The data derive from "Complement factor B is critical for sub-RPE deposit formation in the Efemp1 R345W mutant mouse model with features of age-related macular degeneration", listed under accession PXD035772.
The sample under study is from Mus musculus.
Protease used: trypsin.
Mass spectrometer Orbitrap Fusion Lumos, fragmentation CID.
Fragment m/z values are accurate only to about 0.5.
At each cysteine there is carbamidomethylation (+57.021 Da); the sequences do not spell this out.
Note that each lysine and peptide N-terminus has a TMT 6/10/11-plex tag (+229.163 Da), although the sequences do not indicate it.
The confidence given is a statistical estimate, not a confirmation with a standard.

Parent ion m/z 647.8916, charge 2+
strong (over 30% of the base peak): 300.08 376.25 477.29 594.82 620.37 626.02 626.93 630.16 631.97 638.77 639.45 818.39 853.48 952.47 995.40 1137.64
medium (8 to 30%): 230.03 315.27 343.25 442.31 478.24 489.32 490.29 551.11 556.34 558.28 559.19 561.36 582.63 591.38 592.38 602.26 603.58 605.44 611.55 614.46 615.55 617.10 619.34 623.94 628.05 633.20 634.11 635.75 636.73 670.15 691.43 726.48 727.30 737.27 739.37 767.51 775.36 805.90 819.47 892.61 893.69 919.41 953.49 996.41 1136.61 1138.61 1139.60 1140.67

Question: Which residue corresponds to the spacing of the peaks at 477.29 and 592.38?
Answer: Measured gap 115.09 versus residue mass 115.03: a match to aspartate (D).

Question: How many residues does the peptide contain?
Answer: Peptide length = 7 residues.

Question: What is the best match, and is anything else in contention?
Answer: IVNFDTK
Match probability: 99%
Lower-ranked matches: none in contention

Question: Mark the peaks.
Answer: 477.29 is y2; 818.39 is b5; 638.77 is prec-H2O++; 952.47 is y6; 376.25 is y1; 853.48 is y5; 819.47 is b5 isotope; 343.25 is b1; 739.37 is y4; 953.49 is y6 isotope; 556.34 is b3; 442.31 is b2; 592.38 is y3; 478.24 is y2 isotope; 315.27 is a1; 919.41 is b6

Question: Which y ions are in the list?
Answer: y1, y2, y3, y4, y5 and y6.